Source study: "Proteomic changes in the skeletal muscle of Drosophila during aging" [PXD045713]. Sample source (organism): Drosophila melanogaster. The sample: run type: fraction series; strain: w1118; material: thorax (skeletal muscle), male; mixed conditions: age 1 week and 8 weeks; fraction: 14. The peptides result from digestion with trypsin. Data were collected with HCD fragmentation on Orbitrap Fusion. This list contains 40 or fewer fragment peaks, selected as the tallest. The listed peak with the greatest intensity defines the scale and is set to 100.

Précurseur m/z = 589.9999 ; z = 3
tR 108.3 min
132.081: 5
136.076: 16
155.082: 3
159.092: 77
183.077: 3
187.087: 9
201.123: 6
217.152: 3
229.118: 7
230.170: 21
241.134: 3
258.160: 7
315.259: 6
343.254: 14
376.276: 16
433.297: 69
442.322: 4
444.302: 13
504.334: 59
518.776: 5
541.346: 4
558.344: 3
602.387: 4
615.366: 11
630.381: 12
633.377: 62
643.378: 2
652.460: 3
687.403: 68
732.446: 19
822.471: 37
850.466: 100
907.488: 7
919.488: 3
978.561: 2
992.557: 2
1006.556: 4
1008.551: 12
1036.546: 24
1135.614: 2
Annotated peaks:
ion	m/z
y1 +K(tmt)	376.276
y2 +G	433.297
y2²⁺	217.152
y3 +A	504.334
y4 +E	633.377
y5 +V	732.446
b1 +(tmt)-I	343.254
b2 +T	444.302
b3 +W	630.381
b4 +G	687.403
b5 +Y	850.466
b6 +W	1036.546
b7 +V	1135.614
y4-H2O	615.366
a1	315.259
a3	602.387
a5	822.471
a6	1008.551
VE-CO internal	201.123
VE internal	229.118
immonium Y	136.076
immonium W	159.092
whole tag	230.170
First choice: (tmt)-ITWGYWVEAGK(tmt)
Estimated confidence: high, 99%
PTMs: a TMT 6/10/11-plex tag on the N-terminus and a TMT 6/10/11-plex tag on K11 | Theoretical neutral mass: 1766.9761 Da | Precursor mass error: +1.0 ppm | Explained intensity: 90% | Bond coverage: 10 of 10 | Observed mass: 1766.978 Da | Residues whose order the peaks leave open: none